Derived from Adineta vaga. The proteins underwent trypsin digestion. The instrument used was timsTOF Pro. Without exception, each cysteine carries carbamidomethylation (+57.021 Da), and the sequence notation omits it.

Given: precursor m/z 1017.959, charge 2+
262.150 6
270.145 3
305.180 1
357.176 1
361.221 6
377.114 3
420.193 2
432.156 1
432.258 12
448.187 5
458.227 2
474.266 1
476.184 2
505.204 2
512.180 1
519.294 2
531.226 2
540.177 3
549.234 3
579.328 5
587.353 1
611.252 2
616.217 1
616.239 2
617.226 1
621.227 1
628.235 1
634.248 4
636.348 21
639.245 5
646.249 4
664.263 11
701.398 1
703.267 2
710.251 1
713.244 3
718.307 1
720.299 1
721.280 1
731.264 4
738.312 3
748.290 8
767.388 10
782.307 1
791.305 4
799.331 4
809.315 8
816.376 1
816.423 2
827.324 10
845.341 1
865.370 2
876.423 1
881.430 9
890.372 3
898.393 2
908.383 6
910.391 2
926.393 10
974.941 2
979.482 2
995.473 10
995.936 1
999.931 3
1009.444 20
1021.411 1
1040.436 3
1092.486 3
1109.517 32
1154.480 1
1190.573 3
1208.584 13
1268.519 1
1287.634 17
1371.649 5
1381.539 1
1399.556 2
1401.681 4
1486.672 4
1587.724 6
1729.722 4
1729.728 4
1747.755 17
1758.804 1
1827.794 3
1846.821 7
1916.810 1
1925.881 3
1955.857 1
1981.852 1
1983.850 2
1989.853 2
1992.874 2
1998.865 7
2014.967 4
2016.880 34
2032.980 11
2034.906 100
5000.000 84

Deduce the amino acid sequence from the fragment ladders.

The precursor appears at m/z 1017.959 with charge 2+; its neutral mass is 2033.903 Da.

The y series goes from the C-terminus, and its starting value is water plus a proton (19.018):
y2 262.150: +243.132 = a gap that may be D + K, or R + S (this step gives no order)
y3 361.221: +99.071 = V
y4 432.258: +71.037 = A
y5 579.328: +147.070 = F
y6 636.348: +57.020 = G
y7 767.388: +131.040 = M
y8 881.430: +114.042 = N
y9 995.473: +114.043 = N
y10 1109.517: +114.044 = N
y11 1208.584: +99.067 = V
y12 1371.649: +163.065 = Y
y13 1486.672: +115.023 = D
y14 1587.724: +101.052 = T
y15 1747.755: +160.031 = C(+57.02)
y16 1846.821: +99.066 = V
How far from the last y ion to MH+? 188.09 = a gap that may be S + T (this step gives no order)

Take a proton (1.007) as the start and read the b series from the N-terminus:
b ion 448.187: +447.180 = a gap (residues unknown)
b ion 549.234: +101.047 = T
b ion 664.263: +115.029 = D
b ion 827.324: +163.061 = Y
b ion 926.393: +99.069 = V
b ion 1040.436: +114.043 = N
b ion 1154.480: +114.044 = N
b ion 1268.519: +114.039 = N
b ion 1399.556: +131.037 = M

Sequence with mass gaps: [gap 188.09]VCTDYVNNNMGFAV[gap 243.132].

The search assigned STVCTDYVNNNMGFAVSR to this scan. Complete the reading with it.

188.09 = ST (calculated 188.080)
243.132 = SR (calculated 243.133)
The whole peptide comes to 2033.894 Da, against 2033.903 measured.

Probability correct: 99%
Assignments: 262.150 y2; 270.145 b3-H2O; 361.221 y3; 377.114 int CTD; 420.193 a4; 432.258 y4; 448.187 b4; 476.184 int VCTD; 531.226 b5-H2O; 540.177 int CTDY; 549.234 b5; 579.328 y5; 636.348 y6; 646.249 b6-H2O; 664.263 b6; 767.388 y7; 799.331 a7; 809.315 b7-H2O; 827.324 b7; 865.370 y15-H2O++; 881.430 y8; 898.393 a8; 908.383 b8-H2O; 926.393 b8; 995.473 y9; 1009.444 precursor-NH3++; 1040.436 b9; 1092.486 y10-NH3; 1109.517 y10; 1154.480 b10; 1190.573 y11-H2O; 1208.584 y11; 1268.519 b11; 1371.649 y12; 1399.556 b12; 1486.672 y13; 1587.724 y14; 1747.755 y15; 1846.821 y16; 2034.906 precursor